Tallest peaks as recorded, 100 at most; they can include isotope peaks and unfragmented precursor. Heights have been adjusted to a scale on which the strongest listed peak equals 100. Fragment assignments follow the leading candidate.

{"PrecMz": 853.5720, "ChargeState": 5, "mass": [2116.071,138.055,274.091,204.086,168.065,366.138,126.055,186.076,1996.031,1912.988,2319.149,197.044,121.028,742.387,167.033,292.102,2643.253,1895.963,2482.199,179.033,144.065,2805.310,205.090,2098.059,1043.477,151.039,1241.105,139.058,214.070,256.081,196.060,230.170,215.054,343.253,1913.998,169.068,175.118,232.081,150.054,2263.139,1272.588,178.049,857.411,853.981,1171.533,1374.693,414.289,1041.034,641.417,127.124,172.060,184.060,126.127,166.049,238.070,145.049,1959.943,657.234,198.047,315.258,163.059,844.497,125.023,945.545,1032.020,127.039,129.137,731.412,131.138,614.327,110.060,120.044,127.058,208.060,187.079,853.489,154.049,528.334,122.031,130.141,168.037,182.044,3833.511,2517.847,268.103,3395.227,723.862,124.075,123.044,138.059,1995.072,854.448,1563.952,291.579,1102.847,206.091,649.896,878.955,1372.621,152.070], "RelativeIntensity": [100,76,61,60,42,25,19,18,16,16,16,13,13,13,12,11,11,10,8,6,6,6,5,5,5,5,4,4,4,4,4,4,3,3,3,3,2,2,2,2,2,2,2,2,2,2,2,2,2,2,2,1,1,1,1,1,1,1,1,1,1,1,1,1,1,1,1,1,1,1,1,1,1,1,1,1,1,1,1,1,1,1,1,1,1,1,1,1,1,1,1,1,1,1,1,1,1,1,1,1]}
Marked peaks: {"126.13": "reporter ion", "127.12": "reporter ion", "129.14": "reporter ion", "130.14": "reporter ion", "131.14": "reporter ion", "138.06": "HexNAc fragment", "139.06": "HexNAc fragment 13C", "144.07": "HexNAc fragment", "168.07": "HexNAc-2H2O", "169.07": "HexNAc-2H2O 13C", "175.12": "y1+", "186.08": "HexNAc-H2O", "187.08": "HexNAc-H2O 13C", "204.09": "HexNAc", "205.09": "HexNAc 13C", "206.09": "HexNAc 13C2", "230.17": "tag ion", "343.25": "b1+", "366.14": "HexHexNAc", "414.29": "b2+", "641.42": "b4+", "742.39": "y5+", "857.41": "y6+", "1043.48": "y8+", "1171.53": "y9+", "1241.11": "Y3++", "1272.59": "y10+", "1912.99": "Y0+", "1914.00": "Y0+ 13C", "2116.07": "Y1+", "2319.15": "Y2+", "2643.25": "Y4+", "2805.31": "Y5+"}
Peptide candidates: {"[+229.1629]-LANLTQGEDQYYLR plus an N-glycan near 2351 Da; its composition is open": 0.90}

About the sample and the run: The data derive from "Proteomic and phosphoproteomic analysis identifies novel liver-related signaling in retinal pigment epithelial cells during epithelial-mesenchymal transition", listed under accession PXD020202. Organism: Homo sapiens. Experimental condition: strain: hiPSC-derived retinal pigment epithelium (from IMR-90 fibroblast iPSCs); material: cells. Proteins were subjected to digestion with trypsin. MS/MS acquired on Q Exactive. Fragment peaks have been charge-reduced to 1+ wherever their charge could be determined.